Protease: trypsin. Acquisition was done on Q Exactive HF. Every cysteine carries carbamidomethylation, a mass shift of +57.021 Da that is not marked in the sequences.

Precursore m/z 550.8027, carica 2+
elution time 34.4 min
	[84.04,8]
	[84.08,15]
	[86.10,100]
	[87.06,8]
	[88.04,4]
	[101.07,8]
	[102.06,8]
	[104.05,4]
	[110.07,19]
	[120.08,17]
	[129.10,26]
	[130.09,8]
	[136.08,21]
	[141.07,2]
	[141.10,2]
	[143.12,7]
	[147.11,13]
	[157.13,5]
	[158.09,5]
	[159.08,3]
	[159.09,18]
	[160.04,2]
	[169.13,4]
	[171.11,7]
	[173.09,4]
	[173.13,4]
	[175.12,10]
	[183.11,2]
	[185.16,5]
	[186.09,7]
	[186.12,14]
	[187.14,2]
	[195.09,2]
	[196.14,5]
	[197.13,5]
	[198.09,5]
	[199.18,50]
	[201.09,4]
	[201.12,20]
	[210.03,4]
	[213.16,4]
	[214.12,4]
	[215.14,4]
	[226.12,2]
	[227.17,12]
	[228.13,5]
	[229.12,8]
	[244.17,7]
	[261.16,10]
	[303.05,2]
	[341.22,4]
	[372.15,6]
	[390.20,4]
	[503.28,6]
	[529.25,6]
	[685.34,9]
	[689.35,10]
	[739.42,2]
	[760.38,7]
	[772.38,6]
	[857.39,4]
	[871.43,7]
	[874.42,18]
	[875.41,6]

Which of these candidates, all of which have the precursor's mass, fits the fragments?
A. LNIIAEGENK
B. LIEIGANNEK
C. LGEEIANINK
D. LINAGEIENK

Choice D (LINAGEIENK).

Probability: 99%
Matched peaks: 147.11 y1; 261.16 y2; 390.20 y3; 503.28 y4; 689.35 y6; 760.38 y7; 874.42 y8; 227.17 b2; 341.22 b3; 129.10 y1-18; 130.09 y1-17; 857.39 y8-17; 199.18 a2; 372.15 NAGE internal; 84.04 Imm-E-18; 84.08 Imm-K-17; 86.10 Imm-L/I; 87.06 Imm-N; 102.06 Imm-E